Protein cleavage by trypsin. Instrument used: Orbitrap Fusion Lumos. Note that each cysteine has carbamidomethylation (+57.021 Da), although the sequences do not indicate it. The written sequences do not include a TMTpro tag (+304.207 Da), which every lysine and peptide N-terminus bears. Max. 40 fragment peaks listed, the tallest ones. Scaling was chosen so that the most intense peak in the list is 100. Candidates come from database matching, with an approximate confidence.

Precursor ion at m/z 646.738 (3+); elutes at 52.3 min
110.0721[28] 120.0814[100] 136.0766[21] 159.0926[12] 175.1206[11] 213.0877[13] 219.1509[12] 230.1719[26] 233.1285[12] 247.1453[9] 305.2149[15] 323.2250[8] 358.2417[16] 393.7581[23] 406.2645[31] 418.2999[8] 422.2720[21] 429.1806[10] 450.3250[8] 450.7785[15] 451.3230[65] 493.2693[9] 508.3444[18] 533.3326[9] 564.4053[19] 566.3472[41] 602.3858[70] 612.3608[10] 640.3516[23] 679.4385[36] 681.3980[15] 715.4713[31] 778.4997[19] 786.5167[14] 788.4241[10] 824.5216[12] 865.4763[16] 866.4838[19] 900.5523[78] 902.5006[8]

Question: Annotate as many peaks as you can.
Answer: {"451.3230": "y1 +K", "566.3472": "y2 +D", "679.4385": "y3 +I", "778.4997": "y4 +V", "612.3608": "y9^2", "406.2645": "b1 +T", "602.3858": "b3 +PV", "715.4713": "b4 +I", "786.5167": "b5 +A", "900.5523": "b7 +GG", "219.1509": "internal-FV-CO", "247.1453": "internal-FV", "120.0814": "immonium F", "305.2149": "cleaved tag"}

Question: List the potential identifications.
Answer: TPVIAGGIFVIDK - near certain

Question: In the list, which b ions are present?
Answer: b1, b3, b4, b5 and b7.

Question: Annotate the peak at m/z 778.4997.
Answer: The signal at m/z 778.4997 is annotated y4: the last 4 residues (VIDK), charge 1+.

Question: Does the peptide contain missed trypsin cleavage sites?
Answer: No missed sites.

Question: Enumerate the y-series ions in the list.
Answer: y1, y2, y3, y4 and y9.